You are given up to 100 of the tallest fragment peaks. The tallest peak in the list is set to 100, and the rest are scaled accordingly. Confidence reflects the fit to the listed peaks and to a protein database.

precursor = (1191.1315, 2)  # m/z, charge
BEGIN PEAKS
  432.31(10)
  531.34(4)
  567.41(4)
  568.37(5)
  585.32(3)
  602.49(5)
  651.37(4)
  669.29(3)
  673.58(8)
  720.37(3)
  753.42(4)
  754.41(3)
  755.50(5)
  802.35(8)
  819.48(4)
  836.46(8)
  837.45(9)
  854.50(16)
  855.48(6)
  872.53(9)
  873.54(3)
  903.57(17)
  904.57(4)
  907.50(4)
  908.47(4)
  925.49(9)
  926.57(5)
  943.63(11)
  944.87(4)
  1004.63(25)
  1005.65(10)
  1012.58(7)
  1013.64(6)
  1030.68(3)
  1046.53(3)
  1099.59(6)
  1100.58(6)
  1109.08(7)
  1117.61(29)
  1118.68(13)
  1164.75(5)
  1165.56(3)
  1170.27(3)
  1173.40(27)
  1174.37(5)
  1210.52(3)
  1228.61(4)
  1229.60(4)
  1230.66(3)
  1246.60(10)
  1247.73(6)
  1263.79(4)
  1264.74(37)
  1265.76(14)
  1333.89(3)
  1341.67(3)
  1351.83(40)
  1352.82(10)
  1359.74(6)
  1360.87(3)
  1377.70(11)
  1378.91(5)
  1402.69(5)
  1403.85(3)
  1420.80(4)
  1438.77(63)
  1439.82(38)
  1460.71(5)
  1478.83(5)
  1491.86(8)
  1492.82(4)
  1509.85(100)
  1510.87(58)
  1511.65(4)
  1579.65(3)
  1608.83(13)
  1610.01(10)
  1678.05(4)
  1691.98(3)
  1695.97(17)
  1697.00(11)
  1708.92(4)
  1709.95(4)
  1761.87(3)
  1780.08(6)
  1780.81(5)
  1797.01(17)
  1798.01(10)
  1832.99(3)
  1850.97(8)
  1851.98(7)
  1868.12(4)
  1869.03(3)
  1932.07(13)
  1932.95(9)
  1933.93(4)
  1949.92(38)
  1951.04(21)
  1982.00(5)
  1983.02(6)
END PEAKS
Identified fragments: 432.31 [y4] | 531.34 [y5] | 567.41 [b6-H2O] | 568.37 [b6-NH3] | 585.32 [b6] | 602.49 [y6] | 669.29 [b7-NH3] | 673.58 [y7] | 802.35 [y8] | 854.50 [b9-H2O] | 872.53 [b9] | 873.54 [b9 13C] | 903.57 [y9] | 904.57 [y9 13C] | 925.49 [b10-H2O] | 943.63 [b10] | 1004.63 [y10] | 1005.65 [y10 13C] | 1012.58 [b11-H2O] | 1030.68 [b11] | 1117.61 [b12 or y11] | 1246.60 [b13-H2O] | 1264.74 [y12] | 1265.76 [y12 13C] | 1351.83 [y13] | 1352.82 [y13 13C] | 1359.74 [b14-H2O] | 1360.87 [b14-H2O 13C] | 1377.70 [b14] | 1420.80 [y14-H2O] | 1438.77 [y14] | 1439.82 [y14 13C] | 1460.71 [b15-H2O] | 1478.83 [b15] | 1491.86 [y15-H2O] | 1509.85 [y15] | 1510.87 [y15 13C] | 1608.83 [y16] | 1610.01 [y16 13C] | 1695.97 [y17] | 1697.00 [y17 13C] | 1708.92 [b17] | 1709.95 [b17 13C] | 1761.87 [b18-H2O] | 1797.01 [y18] | 1798.01 [y18 13C] | 1832.99 [b19-H2O] | 1868.12 [y19] | 1869.03 [y19 13C] | 1932.07 [b20-H2O] | 1949.92 [b20] | 1951.04 [b20 13C] | 1982.00 [y20] | 1983.02 [y20 13C]
Proposed peptide: SALQNATSVASSFLTTEAAVATIK, probability 99%
Bond coverage: 16 of 23
Organism: Butyrivibrio fibrisolvens

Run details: Recorded for this sample: medium: YCFA medium. Proteins were digested with trypsin. Peptides were fragmented with CID. Expect fragment mass errors of up to 0.5 m/z.